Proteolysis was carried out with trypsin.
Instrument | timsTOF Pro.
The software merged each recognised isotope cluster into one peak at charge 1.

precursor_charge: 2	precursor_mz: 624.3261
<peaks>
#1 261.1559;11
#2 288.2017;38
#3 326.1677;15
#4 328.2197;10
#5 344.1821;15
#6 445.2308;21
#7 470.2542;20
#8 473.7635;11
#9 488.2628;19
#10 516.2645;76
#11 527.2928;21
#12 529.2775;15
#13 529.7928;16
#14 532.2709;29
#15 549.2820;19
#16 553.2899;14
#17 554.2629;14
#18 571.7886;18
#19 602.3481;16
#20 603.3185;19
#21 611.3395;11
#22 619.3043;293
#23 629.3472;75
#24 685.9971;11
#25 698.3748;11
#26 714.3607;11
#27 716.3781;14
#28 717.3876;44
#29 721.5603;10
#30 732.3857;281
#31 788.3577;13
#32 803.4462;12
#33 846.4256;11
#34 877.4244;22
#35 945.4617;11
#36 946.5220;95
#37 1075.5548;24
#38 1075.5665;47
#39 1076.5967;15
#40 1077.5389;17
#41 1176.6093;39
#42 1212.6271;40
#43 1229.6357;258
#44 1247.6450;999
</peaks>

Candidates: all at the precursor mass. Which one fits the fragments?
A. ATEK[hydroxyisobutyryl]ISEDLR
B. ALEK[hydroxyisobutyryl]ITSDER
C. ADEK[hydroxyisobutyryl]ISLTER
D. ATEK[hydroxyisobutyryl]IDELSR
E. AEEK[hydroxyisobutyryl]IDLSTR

A, sequence ATEK[hydroxyisobutyryl]ISEDLR. The b and y ion matches total 11 for A, 2 for B, 1 for C, 8 for D and 1 for E.

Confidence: 90%
What each peak is: 288.2017 y2+ | 445.2308 internal-TEK[hydroxyisobutyryl] | 473.7635 y7++ | 516.2645 b4+ | 529.2775 y8-H2O++ | 532.2709 y4+ | 611.3395 b5-H2O+ | 619.3043 y5+ | 629.3472 b5+ | 698.3748 b6-H2O+ | 716.3781 b6+ | 732.3857 y6+ | 946.5220 y7+ | 1075.5665 y8+ | 1176.6093 y9+ | 1247.6450 precursor+